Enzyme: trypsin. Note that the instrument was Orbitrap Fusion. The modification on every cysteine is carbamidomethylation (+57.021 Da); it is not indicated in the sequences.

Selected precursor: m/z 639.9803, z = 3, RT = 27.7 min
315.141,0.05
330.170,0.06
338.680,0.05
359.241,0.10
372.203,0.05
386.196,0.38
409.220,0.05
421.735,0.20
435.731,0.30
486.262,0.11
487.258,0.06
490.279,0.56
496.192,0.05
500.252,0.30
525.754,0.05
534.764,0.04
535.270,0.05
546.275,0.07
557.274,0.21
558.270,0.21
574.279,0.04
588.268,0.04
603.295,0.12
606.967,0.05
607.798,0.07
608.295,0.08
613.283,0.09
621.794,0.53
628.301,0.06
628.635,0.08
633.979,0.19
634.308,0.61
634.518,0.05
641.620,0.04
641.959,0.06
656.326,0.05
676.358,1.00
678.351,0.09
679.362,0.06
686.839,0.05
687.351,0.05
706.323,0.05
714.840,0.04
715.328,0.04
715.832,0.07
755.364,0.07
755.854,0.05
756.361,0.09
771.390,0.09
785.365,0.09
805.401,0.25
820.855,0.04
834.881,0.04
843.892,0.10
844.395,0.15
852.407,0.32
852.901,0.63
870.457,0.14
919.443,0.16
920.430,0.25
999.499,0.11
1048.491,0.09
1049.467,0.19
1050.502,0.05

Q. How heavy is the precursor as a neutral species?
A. Mass (neutral) 1916.919 Da, computed as (m/z − 1.00728) × 3.

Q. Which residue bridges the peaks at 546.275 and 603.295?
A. Gap of 57.020 observed, consistent with residue mass 57.021 for glycine (G).

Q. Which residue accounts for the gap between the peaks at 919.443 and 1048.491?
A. The interval measures 129.048 and matches glutamate (E), residue mass 129.043.

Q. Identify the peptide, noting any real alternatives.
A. TIGHHGPAVENEWMALR
Reliability: confident, 99%
Competing matches: none found

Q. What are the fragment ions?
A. y3 at 359.24, y4 at 490.28, y5 at 676.36, y5²⁺ at 338.68, y6 at 805.40, y7 at 919.44, y8 at 1048.49, y9²⁺ at 574.28, y12²⁺ at 686.84, y13²⁺ at 755.36, y15²⁺ at 852.41, b4 at 409.22, b5 at 546.28, b6 at 603.30, b8 at 771.39, b8²⁺ at 386.20, b9 at 870.46, b9²⁺ at 435.73, b10 at 999.50, b10²⁺ at 500.25, b11²⁺ at 557.27, b12²⁺ at 621.79, b13²⁺ at 714.84, y5-NH3²⁺ at 330.17, y15-NH3²⁺ at 843.89, b12-NH3²⁺ at 613.28, b13-NH3²⁺ at 706.32, p-H2O³⁺ at 633.98, p-NH3³⁺ at 634.31, y15-NH3²⁺ isotope at 844.40, y15²⁺ isotope at 852.90

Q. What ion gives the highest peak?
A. You are looking at y5 at m/z 676.358, which corresponds to the last 5 residues (WMALR), charge 1+.

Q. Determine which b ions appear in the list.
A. b4, b5, b6, b8, b9, b10, b11, b12 and b13.

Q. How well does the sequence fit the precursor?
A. From the calculated m/z, 639.9845, an error of -6.5 ppm follows.